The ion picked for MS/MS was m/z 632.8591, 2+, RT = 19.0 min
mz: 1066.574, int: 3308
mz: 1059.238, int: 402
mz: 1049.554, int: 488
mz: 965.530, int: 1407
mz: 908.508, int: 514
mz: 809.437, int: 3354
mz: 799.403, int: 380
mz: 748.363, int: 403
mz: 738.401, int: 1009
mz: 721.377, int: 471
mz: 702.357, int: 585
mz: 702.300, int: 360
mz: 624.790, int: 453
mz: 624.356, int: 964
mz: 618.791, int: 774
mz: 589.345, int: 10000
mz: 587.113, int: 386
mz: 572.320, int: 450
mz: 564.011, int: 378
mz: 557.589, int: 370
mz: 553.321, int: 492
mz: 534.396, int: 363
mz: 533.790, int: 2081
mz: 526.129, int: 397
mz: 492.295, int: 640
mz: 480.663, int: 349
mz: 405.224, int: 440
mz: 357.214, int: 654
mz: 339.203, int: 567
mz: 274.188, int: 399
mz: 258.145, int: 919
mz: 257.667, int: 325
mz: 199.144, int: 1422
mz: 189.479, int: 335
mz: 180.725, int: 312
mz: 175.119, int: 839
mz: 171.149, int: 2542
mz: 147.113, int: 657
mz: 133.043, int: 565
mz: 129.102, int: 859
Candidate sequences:
  VVTGVANALAH(+57.02)R - more likely than not
Explained peaks:
171.149	a2
175.119	y1
199.144	b2
258.145	VTG internal
339.203	b4-H2O
357.214	b4
405.224	y7^2
533.790	y10^2
553.321	y4
624.356	y5
721.377	y6-NH3
738.401	y6
809.437	y7
908.508	y8
965.530	y9
1049.554	y10-NH3
1066.574	y10

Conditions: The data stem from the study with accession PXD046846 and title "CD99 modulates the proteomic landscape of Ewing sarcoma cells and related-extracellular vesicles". The sample was prepared from Homo sapiens. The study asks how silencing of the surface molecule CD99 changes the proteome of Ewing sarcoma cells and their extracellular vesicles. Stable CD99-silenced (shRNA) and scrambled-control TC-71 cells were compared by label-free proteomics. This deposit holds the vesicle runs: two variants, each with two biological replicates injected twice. The sample was digested using trypsin. Instrument of acquisition: Q Exactive.